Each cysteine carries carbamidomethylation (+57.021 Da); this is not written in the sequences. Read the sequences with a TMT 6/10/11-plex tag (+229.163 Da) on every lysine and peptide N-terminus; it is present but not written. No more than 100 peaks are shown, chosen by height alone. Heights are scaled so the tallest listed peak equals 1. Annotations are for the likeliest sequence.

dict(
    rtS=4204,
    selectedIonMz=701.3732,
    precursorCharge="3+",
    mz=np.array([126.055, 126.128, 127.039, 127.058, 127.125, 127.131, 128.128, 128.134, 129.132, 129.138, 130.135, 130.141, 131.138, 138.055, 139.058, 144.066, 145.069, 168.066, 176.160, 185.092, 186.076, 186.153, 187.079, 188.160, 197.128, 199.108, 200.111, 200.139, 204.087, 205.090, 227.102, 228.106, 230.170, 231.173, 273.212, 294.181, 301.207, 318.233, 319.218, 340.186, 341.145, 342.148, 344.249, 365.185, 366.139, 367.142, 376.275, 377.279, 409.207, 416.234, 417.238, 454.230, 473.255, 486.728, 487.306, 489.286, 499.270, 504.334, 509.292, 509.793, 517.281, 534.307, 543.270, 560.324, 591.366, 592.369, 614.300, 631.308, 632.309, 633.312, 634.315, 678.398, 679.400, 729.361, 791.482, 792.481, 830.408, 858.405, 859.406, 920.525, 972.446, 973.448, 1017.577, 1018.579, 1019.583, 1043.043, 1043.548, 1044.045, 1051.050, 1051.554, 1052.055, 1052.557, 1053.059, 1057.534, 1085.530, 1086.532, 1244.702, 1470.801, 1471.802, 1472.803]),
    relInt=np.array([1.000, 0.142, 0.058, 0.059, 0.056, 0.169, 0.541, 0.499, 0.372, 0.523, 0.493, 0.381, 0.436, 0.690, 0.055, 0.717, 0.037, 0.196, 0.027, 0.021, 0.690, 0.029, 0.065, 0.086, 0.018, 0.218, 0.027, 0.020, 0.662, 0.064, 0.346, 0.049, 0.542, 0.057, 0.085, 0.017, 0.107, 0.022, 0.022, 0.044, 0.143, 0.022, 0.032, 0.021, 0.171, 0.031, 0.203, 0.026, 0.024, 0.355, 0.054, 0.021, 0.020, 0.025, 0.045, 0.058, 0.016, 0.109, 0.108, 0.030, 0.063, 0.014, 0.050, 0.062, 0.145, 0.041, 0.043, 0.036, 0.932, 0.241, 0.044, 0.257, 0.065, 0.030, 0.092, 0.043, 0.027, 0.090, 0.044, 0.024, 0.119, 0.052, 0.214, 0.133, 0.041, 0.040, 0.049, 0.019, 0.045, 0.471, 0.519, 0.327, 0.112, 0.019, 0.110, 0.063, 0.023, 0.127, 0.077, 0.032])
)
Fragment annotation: 376.275 is y1 +K, 504.334 is y2 +Q, 591.366 is y3 +S, 678.398 is y4 +S, 791.482 is y5 +I, 920.525 is y6 +E, 1017.577 is y7 +P, 509.292 is y7(2+), 1244.702 is y9 +NL, 1470.801 is y11 +PE, 301.207 is b1 +A, 416.234 is b2 +D, 517.281 is b3 +T, 632.309 is b4 +D, 729.361 is b5 +P, 858.405 is b6 +E, 972.446 is b7 +N, 1085.530 is b8 +L, 487.306 is y2-17, 499.270 is b3-18, 614.300 is b4-18, 273.212 is a1, 489.286 is a3, 830.408 is a6, 1057.534 is a8, 1051.554 is parent(2+), 340.186 is LPE internal, 341.145 is PEN internal, 454.230 is PENL internal, 230.170 is tag ion, 126.128 is reporter ion, 127.125 is reporter ion, 127.131 is reporter ion, 128.128 is reporter ion, 128.134 is reporter ion, 129.132 is reporter ion, 129.138 is reporter ion, 130.135 is reporter ion, 130.141 is reporter ion, 131.138 is reporter ion, 231.173 is tag ion isotope, 342.148 is PEN internal isotope, 377.279 is y1 isotope, 417.238 is b2 isotope, 509.793 is y7(2+) isotope, 592.369 is y3 isotope, 633.312 is b4 isotope, 634.315 is b4 2nd isotope, 679.400 is y4 isotope, 792.481 is y5 isotope, 859.406 is b6 isotope, 973.448 is b7 isotope, 1018.579 is y7 isotope, 1019.583 is y7 2nd isotope, 1052.055 is parent(2+) isotope, 1052.557 is parent(2+) 2nd isotope, 1053.059 is parent(2+) 3rd isotope, 1086.532 is b8 isotope, 1471.802 is y11 isotope, 1472.803 is y11 2nd isotope
Leading candidate: ADTDPENLPEISSQK
Confidence: 0.99
Mass error: +1.6 ppm; Matched intensity: 64%; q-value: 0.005; Organism: Homo sapiens; Order not shown by the fragments: none

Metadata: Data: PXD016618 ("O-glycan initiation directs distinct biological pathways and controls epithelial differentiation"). Sampled organism(s): Homo sapiens. Sample details: run type: fraction series; strain: HaCaT; material: keratinocyte cell line; extract: Jacalin lectin enriched desialylated O-glycopeptides; method: TMT10plex, Orbitrap Fusion, HCD/ETD; mixed conditions: wild type, GALNT1 knockout, GALNT2 knockout, GALNT3 knockout (three clones each); fraction: high pH fraction 2. Protein digestion was performed with trypsin.